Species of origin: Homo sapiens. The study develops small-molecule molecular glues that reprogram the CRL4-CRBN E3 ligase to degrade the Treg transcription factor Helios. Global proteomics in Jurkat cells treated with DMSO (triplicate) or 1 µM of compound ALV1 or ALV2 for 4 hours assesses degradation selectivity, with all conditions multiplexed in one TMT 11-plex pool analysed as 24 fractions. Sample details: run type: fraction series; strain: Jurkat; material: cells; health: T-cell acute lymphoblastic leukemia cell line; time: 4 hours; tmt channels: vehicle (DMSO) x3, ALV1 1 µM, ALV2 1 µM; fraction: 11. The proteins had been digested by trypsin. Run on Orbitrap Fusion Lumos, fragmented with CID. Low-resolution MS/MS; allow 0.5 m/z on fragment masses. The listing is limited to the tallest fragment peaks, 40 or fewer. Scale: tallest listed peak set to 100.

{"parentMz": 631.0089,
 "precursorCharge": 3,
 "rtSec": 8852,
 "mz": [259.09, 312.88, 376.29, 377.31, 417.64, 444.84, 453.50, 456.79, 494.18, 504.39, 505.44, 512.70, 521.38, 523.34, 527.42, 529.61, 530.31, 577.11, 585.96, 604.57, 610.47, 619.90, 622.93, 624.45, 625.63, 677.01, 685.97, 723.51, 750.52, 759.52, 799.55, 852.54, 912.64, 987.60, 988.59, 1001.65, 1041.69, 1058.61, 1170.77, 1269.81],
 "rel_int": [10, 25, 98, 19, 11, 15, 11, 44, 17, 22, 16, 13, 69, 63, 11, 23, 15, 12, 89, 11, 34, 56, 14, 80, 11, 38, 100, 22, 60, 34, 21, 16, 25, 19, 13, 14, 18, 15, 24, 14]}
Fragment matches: 376.29 -> y1 +K[TMT6plex], 504.39 -> y2 +Q, 453.50 -> y6 2+, 987.60 -> y7-NH3, 529.61 -> b7 2+ or b2, 377.31 -> y1 M+1, 988.59 -> y7-NH3 M+1
Interpretation: [TMT6plex]-LWWDGVASDQQK[TMT6plex]
Confidence: strong, 90%
Alternatives: none close
Elemental formula: C81[13C]8H133N19[15N]2O24 | Precursor error: +0.4 ppm | Cleavages seen: 3 of 11 | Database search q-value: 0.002 | Protein's organism: Homo sapiens | Observed mass: 1890.005 Da